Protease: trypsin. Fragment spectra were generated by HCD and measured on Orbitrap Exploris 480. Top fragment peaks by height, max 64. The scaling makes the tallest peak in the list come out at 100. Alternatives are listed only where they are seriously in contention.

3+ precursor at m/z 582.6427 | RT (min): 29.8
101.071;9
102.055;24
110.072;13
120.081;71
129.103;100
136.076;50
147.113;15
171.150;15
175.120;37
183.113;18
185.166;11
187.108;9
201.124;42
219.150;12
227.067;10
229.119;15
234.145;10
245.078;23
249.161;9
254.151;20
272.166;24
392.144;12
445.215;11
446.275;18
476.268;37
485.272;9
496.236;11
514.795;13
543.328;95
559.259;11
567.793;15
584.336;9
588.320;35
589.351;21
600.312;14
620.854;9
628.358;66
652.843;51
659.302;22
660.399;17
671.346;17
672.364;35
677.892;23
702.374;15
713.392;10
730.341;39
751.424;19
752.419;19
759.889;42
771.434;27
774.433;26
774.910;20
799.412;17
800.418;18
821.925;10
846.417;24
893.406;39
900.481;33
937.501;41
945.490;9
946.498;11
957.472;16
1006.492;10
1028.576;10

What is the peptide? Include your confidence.
1. EDFVGGLKEVEPSALR, probability 99%

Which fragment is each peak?
102.055 = a1, 120.081 = imm. F, 175.120 = y1, 227.067 = b2-H2O, 245.078 = b2, 272.166 = y5^2, 392.144 = b3, 446.275 = y4, 514.795 = y9^2, 543.328 = y5, 628.358 = y12^2, 672.364 = y6, 677.892 = y13^2, 751.424 = y14^2, 771.434 = y7, 800.418 = y15-NH3^2, 900.481 = y8, 957.472 = b9-H2O, 1028.576 = y9
Probably co-isolated: EVYNAIGMLR (2+, m/z 583.31): 229.119 = b2, 476.268 = y4, 589.351 = y5, 774.433 = y7, 937.501 = y8